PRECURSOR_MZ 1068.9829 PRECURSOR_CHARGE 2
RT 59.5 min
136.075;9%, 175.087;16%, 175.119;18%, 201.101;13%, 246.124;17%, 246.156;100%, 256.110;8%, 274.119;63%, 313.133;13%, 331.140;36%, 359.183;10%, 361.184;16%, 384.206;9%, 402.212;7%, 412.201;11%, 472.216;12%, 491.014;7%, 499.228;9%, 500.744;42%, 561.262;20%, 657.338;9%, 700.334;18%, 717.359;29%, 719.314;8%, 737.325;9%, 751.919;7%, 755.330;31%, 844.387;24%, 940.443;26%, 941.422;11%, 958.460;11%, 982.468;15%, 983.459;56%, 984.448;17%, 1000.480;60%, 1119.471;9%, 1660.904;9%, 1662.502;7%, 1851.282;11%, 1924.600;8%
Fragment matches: y1 +R (175.119) | y2 +A (246.156) | y3 +D (361.184) | y6 +AER (717.359) | y9 +PAD (1000.480) | b2 +W[Oxidation]A (274.119) | b3 +G (331.140) | b7 (737.325) | y6-NH3 (700.334) | y9-H2O (982.468) | y9-NH3 (983.459) | b2-H2O (256.110) | b3-H2O (313.133) | b4-H2O (412.201) | b5-H2O (499.228) | b7-H2O (719.314) | b11-H2O (1119.471) | a1 (175.087) | a2 (246.124) | internal DAER (472.216) | immonium Y (136.075)
Sequences that fit:
1. W[Oxidation]AGVSGYVEGDPADAERDAR (prob. 40%)

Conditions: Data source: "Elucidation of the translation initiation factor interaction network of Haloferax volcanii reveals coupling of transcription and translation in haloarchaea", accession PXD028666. The analysed material came from Haloferax volcanii. Sample conditions: material: cytoplasmic extract, nickel affinity eluate; extract: His6-tag co-affinity isolation, tryptic digest. Proteins were proteolysed with trypsin. Run on LTQ Orbitrap Velos, fragmented with HCD.